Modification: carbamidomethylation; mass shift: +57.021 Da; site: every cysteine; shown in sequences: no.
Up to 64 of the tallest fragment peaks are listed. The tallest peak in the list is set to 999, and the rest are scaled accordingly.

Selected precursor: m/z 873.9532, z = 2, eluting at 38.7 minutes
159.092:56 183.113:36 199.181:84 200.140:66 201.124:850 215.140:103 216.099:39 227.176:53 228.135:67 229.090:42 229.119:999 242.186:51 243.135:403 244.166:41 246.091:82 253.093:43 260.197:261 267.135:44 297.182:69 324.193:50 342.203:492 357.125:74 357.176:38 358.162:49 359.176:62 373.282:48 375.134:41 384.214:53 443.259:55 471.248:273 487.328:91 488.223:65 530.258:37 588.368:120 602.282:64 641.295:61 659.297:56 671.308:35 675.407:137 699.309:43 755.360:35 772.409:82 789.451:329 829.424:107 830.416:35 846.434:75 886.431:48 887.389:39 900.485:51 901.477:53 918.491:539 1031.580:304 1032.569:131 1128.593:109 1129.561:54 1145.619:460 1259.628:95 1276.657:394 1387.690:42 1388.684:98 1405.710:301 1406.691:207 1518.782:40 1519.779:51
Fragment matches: 260.20 y2 | 373.28 y3 | 487.33 y4 | 588.37 y5 | 675.41 y6 | 789.45 y7 | 918.49 y8 | 1031.58 y9 | 1145.62 y10 | 1276.66 y11 | 1405.71 y12 | 1518.78 y13 | 229.12 b2 | 342.20 b3 | 471.25 b4 | 602.28 b5 | 829.42 b7 | 242.19 y2-H2O | 772.41 y7-NH3 | 900.49 y8-H2O | 901.48 y8-NH3 | 1128.59 y10-NH3 | 1259.63 y11-NH3 | 1387.69 y12-H2O | 1388.68 y12-NH3 | 324.19 b3-H2O | 699.31 b6-NH3 | 201.12 a2 | 199.18 LL-CO internal | 200.14 NL-CO internal | 215.14 LE-CO internal | 216.10 TN internal | 227.18 LL internal | 228.14 NL internal | 243.14 LE internal | 246.09 MN internal | 357.13 EMN-H2O internal | 357.18 NLE internal | 359.18 MNL internal | 375.13 EMN internal | 1519.78 y13 isotope
Call: DLLEMNLENSTNILK
Est. probability: 0.99
Intensity explained: 85% | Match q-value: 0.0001 | Stretches of unproven order: D1-L2, L14-K15

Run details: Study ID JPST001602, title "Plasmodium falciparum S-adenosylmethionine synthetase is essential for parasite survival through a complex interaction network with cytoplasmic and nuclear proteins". Sample details: organism: Plasmodium falciparum; strain: NF54; extract: streptavidin pull-down of biotinylated proteins; method: nanoLC-MS/MS Orbitrap Exploris 480 DDA positive mode. Digestion: trypsin. MS2 fragmentation method: HCD.